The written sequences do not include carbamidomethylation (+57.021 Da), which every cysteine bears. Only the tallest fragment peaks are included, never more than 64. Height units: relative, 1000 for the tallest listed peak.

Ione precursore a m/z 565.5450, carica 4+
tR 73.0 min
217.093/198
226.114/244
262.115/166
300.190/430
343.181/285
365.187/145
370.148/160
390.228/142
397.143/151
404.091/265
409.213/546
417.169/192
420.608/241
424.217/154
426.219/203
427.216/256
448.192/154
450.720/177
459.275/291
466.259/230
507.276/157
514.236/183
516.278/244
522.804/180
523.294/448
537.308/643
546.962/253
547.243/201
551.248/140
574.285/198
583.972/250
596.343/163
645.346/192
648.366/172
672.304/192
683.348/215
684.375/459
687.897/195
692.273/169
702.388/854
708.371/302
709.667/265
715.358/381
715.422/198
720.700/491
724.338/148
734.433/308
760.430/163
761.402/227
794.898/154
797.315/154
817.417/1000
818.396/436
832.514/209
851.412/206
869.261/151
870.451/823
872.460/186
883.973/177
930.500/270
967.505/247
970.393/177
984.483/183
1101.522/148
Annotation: 459.275 (y4), 574.285 (y5), 702.388 (y6), 817.417 (y7), 409.213 (y7++), 930.500 (y8), 687.897 (y12++), 720.700 (y20+++), 684.375 (y6-H2O), 343.181 (y6-NH3++), 883.973 (y16-H2O++)
Proposed sequence: VNGGFEHSGLFALIDKDGNIR
Estimated confidence: fairly high, 90%
Close rivals: none found
Mods: none | Monoisotopic mass: 2258.1444 Da | Precursor mass error: +2.9 ppm | Cleavages seen: 7 of 20 | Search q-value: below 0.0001 | Protein's organism: Flavobacterium johnsoniae

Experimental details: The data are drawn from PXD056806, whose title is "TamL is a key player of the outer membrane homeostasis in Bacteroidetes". Taxonomy: Flavobacterium johnsoniae. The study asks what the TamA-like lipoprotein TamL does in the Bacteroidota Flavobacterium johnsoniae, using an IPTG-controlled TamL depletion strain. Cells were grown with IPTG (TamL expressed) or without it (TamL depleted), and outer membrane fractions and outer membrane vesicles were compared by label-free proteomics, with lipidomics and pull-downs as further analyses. The sample: medium: CYE medium. Peptides were produced with trypsin as the protease. The experiment used timsTOF Pro as its mass spectrometer.